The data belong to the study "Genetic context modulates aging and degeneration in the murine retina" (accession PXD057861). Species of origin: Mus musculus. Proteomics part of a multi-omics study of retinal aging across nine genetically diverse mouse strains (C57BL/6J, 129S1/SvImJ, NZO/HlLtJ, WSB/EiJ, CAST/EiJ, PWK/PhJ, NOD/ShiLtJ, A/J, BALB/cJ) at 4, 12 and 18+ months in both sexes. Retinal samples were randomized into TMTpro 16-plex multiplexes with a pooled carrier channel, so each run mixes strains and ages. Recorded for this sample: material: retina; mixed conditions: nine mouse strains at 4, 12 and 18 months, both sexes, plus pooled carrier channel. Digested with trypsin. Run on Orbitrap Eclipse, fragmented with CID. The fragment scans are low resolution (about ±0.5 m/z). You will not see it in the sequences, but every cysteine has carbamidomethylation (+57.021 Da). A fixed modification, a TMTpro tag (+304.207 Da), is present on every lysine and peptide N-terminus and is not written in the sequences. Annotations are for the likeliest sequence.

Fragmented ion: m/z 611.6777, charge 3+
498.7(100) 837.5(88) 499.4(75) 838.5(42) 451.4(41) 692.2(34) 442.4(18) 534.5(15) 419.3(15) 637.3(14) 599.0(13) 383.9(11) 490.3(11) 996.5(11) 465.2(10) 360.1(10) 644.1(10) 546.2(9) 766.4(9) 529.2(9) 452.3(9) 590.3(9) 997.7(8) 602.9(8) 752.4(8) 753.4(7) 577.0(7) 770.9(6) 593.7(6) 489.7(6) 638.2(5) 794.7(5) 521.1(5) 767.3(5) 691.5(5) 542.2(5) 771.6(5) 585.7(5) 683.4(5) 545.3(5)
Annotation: y1 (451.4) | y2 (637.3) | y3 (752.4) | y5 (996.5) | y5^2 (498.7) | y6^2 (534.5) | b2 (490.3) | b4 (766.4) | b4^2 (383.9) | b5 (837.5) | b5^2 (419.3) | b8^2 (599.0) | b9^2 (692.2) | y1 13C (452.3) | y2 13C (638.2) | b4 13C (767.3) | b5 13C (838.5) | y5 13C (997.7)
Candidates, best first: {"ANYLAPFDWK": "99%"}
Modified residues: only the fixed ones
Molecular formula: C76[13C]14H131N15[15N]4O21
Calculated monoisotopic mass: 1832.0118 Da
Explained intensity: 66%
Backbone bonds with an ion: 6 of 9
Source protein: BBSome complex member BBS4 (Bbs4, Q8C1Z7)
Protein positions: 296-305
Organism: Mus musculus
Measured neutral mass: 1832.011 Da